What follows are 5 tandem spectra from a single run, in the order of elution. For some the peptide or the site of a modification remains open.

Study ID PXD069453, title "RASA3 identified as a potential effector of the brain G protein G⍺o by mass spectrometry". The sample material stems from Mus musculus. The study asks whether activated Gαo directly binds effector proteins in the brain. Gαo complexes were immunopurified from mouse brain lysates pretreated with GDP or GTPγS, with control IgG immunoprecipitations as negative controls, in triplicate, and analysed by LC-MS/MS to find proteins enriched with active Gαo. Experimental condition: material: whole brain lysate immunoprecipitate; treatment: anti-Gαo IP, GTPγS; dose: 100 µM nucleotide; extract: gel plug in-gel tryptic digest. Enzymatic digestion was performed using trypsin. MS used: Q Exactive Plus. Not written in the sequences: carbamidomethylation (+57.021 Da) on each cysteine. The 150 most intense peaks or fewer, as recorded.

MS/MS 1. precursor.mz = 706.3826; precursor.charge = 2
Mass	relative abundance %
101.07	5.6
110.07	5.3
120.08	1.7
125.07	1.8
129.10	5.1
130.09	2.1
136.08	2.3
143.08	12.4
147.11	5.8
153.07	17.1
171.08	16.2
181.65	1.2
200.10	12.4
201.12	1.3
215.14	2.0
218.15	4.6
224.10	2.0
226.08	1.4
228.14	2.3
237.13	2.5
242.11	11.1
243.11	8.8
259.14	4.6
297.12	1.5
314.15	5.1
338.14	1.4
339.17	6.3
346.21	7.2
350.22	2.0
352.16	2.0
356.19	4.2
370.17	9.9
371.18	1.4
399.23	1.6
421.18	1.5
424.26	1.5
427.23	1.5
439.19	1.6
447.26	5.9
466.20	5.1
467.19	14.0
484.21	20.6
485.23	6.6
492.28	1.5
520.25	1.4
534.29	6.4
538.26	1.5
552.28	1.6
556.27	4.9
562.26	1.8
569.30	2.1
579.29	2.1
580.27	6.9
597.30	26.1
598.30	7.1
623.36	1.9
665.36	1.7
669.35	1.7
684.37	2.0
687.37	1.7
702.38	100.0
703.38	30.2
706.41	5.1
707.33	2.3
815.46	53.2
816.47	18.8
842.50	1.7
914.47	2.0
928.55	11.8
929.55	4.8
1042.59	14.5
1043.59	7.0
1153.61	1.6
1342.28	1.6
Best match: (+42.01)-GAAQNIIPASTGAAK 0.65
Explained peaks:
y1 147.11
y2 218.15
y4 346.21
y5 447.26
y6 534.29
y8 702.38
y9 815.46
y10 928.55
y11 1042.59
b2 171.08
b3 242.11
b4 370.17
b5 484.21
b6 597.30
y1-H2O 129.10
y1-NH3 130.09
y2-NH3 201.12
y8-H2O 684.37
y9-H2O++ 399.23
y12-NH3 1153.61
b2-H2O 153.07
b3-H2O 224.10
b4-H2O 352.16
b5-H2O 466.20
b5-NH3 467.19
b6-H2O 579.29
b6-NH3 580.27
a2 143.08
a6 569.30
AQ internal 200.10
NI internal 228.14
QN internal 243.11
AQN internal 314.15
QNI internal 356.19
Q immonium 101.07
b4 13C 371.18
b6 13C 598.30
y8 13C 703.38
y9 13C 816.47
y10 13C 929.55
y11 13C 1043.59

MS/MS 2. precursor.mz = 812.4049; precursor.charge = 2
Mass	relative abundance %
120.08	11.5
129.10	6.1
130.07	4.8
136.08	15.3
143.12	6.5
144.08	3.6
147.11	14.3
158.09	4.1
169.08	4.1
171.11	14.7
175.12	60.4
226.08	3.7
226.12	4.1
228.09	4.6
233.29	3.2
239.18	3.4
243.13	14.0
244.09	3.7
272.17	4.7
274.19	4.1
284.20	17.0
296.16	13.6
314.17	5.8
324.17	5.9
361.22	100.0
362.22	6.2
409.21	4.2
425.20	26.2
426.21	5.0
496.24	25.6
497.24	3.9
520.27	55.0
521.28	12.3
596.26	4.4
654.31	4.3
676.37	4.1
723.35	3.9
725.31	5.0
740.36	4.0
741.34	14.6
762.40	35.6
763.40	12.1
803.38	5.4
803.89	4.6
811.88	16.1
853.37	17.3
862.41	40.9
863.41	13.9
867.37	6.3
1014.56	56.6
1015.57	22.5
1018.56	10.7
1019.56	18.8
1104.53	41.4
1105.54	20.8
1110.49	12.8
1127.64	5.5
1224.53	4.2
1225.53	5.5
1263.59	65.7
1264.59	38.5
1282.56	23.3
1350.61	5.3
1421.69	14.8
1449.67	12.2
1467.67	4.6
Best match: AVLVDLEPGTMDSVR, carrying a sodium ion in place of a proton (+21.982 Da) at an undetermined site 0.90
Explained peaks:
y1 175.12
y2 274.19
y3 361.22
y8 862.41
y10 1104.53
b2 171.11
b3 284.20
b5 520.27
b7 762.40
b12 1263.59
b13 1350.61
b14 1449.67
y1-NH3 158.09
a2 143.12
a14 1421.69
LE internal 243.13
y3 13C 362.22
b5 13C 521.28
b7 13C 763.40
y8 13C 863.41
y10 13C 1105.54
b12 13C 1264.59

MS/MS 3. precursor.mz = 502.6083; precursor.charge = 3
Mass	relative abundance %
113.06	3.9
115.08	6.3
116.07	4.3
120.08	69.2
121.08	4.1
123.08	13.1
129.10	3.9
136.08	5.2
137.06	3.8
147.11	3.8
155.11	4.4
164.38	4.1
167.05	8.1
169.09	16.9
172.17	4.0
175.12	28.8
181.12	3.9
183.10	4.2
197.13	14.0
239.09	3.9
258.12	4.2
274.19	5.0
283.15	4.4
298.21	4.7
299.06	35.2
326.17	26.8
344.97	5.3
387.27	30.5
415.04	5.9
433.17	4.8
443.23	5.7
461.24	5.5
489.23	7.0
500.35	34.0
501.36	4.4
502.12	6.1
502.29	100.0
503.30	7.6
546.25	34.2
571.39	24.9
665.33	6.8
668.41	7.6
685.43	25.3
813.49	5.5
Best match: (+26.02)-LGEYGFQNAILVR 0.45; else (+26.02)-LGEYGFQNALIVR 0.45
Leucine and isoleucine cannot be told apart here.
Explained peaks (first sequence):
y1 175.12
y2 274.19
y3 387.27
y4 500.35
y5 571.39
y6 685.43
y7 813.49
b2 197.13
b3 326.17
b4 489.23
b5 546.25
y6-NH3 668.41
a4 461.24
AIL internal 298.21
F immonium 120.08
Y immonium 136.08
F immonium 13C 121.08
y4 13C 501.36

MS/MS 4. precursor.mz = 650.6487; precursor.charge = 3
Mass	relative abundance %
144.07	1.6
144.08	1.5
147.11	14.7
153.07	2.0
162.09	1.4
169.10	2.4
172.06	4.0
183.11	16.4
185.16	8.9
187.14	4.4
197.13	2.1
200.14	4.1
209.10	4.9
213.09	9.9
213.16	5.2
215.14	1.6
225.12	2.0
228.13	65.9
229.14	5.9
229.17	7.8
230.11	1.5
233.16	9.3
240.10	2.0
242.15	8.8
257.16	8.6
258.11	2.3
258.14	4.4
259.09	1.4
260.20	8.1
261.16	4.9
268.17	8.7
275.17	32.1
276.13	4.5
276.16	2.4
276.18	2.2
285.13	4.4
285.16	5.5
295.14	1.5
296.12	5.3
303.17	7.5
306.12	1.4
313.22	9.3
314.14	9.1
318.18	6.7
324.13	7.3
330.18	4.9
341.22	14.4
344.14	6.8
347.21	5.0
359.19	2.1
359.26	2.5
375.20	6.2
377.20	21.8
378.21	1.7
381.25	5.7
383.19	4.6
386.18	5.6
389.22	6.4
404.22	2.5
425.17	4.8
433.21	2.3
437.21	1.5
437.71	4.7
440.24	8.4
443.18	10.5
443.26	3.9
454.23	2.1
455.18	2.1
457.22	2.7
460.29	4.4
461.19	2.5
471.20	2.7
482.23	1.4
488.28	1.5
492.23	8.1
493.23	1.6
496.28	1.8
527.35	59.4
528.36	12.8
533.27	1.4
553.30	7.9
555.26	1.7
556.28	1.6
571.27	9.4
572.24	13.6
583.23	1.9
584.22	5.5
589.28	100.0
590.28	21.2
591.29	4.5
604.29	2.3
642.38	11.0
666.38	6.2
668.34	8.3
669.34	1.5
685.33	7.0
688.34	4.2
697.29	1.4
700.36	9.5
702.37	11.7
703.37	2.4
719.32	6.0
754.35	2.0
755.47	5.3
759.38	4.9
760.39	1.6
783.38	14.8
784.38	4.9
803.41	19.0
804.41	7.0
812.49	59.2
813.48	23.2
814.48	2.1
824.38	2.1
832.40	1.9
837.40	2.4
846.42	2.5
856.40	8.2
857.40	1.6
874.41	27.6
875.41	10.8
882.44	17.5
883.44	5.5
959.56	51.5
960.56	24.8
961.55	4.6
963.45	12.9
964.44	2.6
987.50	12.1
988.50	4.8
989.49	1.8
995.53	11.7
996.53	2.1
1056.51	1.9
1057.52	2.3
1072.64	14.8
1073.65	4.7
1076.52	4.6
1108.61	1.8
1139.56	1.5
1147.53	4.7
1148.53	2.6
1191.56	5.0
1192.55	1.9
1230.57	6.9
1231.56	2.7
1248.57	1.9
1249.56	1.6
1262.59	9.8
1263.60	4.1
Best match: (+42.01)-LFTFHADICTLPDTEK 0.85
Mods: acetylation on the N-terminus
Monoisotopic mass: 1948.9241 Da
Share of listed intensity explained: 38%
Cleavages seen: 13 of 15
Explained peaks:
y1 147.11
y2 276.16
y3 377.20
y4 492.23
y5 589.28
y5++ 295.14
y6 702.37
y7 803.41
y8 963.45
y8++ 482.23
y9 1076.52
y10 1191.56
y11 1262.59
y14++ 824.38
b2 303.17
b3 404.22
b5 688.34
b6 759.38
b7 874.41
b7++ 437.71
b8 987.50
b9 1147.53
b10 1248.57
y2-H2O 258.14
y3-H2O 359.19
y5-H2O 571.27
b2-H2O 285.16
b7-H2O 856.40
b10-H2O 1230.57
a2 275.17
PDT-H2O internal 296.12
PDT internal 314.14
HAD internal 324.13
TFH internal 386.18
HADI internal 437.21
PDTE internal 443.18
TFHA internal 457.22
FHAD internal 471.20
a2 13C 276.18
y3 13C 378.21
y4 13C 493.23
y5 13C 590.28
y5 13C2 591.29
y6 13C 703.37
b6 13C 760.39
y7 13C 804.41
b7-H2O 13C 857.40
b7 13C 875.41
y8 13C 964.44
b8 13C 988.50
b9 13C 1148.53
y11 13C 1263.60

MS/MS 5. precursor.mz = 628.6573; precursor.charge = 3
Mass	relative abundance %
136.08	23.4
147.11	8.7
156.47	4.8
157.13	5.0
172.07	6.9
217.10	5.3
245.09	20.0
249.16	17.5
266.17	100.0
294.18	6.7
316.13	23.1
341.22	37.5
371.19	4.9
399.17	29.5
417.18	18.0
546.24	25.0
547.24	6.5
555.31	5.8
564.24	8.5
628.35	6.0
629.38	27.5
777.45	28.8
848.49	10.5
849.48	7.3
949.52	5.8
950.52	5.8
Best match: (+42.01)-MAATFIGNSTAIQELFK 0.85
Mods: acetylation on the N-terminus
Monoisotopic mass: 1882.9499 Da
Share of listed intensity explained: 48%
Cleavages seen: 9 of 16
Explained peaks:
y1 147.11
y2 294.18
y6 777.45
y7 848.49
y8 949.52
b2 245.09
b3 316.13
b4 417.18
b5 564.24
b4-H2O 399.17
b5-H2O 546.24
a2 217.10
GN internal 172.07
IQE internal 371.19
b5-H2O 13C 547.24
y8 13C 950.52